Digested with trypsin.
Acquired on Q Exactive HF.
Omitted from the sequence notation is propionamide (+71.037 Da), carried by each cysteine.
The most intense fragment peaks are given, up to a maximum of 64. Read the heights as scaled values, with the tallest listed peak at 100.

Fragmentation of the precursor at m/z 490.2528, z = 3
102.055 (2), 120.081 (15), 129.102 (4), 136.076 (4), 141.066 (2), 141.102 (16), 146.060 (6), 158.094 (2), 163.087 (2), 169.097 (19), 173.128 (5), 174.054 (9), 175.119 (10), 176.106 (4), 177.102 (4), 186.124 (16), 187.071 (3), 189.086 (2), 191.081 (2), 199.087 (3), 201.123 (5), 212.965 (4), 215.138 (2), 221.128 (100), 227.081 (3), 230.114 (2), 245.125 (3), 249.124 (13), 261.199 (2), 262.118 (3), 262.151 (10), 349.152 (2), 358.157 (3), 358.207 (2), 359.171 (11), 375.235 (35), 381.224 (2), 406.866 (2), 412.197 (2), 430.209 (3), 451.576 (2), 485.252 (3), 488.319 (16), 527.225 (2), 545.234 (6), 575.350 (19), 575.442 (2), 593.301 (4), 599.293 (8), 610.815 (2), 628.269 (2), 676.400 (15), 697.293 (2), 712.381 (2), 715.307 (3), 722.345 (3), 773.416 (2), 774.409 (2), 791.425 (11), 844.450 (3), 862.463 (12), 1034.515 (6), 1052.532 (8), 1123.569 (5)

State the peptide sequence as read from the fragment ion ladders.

The precursor is at m/z 490.2528, its charge is 3+, and its neutral mass is 1467.737 Da.

y ions read from the C-terminal end; the starting point is water plus a proton (19.018):
y1 175.119: +156.101 = R
y2 262.151: +87.032 = S
y3 375.235: +113.084 = L/I
y4 488.319: +113.084 = L/I
y5 575.350: +87.031 = S
y6 676.400: +101.050 = T
y7 791.425: +115.025 = D
y8 862.463: +71.038 = A
y9 1052.532: +190.069 = W(+3.99)
y10 1123.569: +71.037 = A
The whole peptide (MH+) lies 345.17 above the last y ion, matching an unresolved gap

These steps get as far as {345.17}AW[+3.9949]ADTSLLSR, leaving the gaps open. Each L may be isoleucine.

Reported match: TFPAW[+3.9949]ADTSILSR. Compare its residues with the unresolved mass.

The gap of 345.17 is TFP, calculated 345.169.
Its calculated mass is 1467.736 Da, and the precursor gives 1467.737.

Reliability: 90%
Assignments: 175.119 is y(1); 262.151 is y(2); 375.235 is y(3); 488.319 is y(4); 575.350 is y(5); 676.400 is y(6); 791.425 is y(7); 862.463 is y(8); 1052.532 is y(9); 1123.569 is y(10); 610.815 is y(11)++; 249.124 is b(2); 158.094 is y(1)-NH3; 245.125 is y(2)-NH3; 358.207 is y(3)-NH3; 773.416 is y(7)-H2O; 844.450 is y(8)-H2O; 221.128 is a(2); 141.102 is internal PA-CO; 169.097 is internal PA; 173.128 is internal SI-CO; 187.071 is internal AD; 189.086 is internal TS; 201.123 is internal SI; 262.118 is internal AW[+3.9949]; 359.171 is internal PAW[+3.9949]; 430.209 is internal PAW[+3.9949]A; 545.234 is internal PAW[+3.9949]AD; 120.081 is immonium F